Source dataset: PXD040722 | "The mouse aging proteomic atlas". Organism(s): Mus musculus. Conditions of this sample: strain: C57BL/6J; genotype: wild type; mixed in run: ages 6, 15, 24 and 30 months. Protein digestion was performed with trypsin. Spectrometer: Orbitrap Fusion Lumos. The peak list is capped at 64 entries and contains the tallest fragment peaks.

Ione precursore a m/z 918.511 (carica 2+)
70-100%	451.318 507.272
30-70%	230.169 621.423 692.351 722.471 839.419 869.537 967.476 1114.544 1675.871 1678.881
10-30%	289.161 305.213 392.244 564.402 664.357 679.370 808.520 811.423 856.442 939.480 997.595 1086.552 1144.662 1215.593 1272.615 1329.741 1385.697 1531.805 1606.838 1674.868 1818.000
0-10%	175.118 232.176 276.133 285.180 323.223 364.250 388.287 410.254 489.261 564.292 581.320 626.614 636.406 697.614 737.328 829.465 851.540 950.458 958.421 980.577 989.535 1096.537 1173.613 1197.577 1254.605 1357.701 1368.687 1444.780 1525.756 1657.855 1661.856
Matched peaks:
451.318	y1
564.402	y2
621.423	y3
722.471	y4
869.537	y5
997.595	y6
1144.662	y7
1329.741	y9
1444.780	y10
392.244	b1
507.272	b2
564.292	b3
692.351	b4
839.419	b5
967.476	b6
1114.544	b7
1215.593	b8
1272.615	b9
1385.697	b10
980.577	y6-17
489.261	b2-18
950.458	b6-17
1096.537	b7-18
1197.577	b8-18
1254.605	b9-18
364.250	a1
664.357	a4
811.423	a5
939.480	a6
1086.552	a7
1357.701	a10
276.133	internal-QF
305.213	whole tag
Call: (tmtpro)-SDGQFQFTGIK(tmtpro)
Match probability: 99%
Could also be: none in contention
Mods: a TMTpro tag on the N-terminus and a TMTpro tag on K11 | Calculated monoisotopic mass: 1835.0074 Da | Protein match: ATP synthase F(0) complex subunit k, mitochondrial (Atp5mk, Q78IK2) | Protein's organism: Mus musculus | Neutral mass: 1835.007 Da | Cleavage: one end was not made by the enzyme | Residues whose order the peaks leave open: none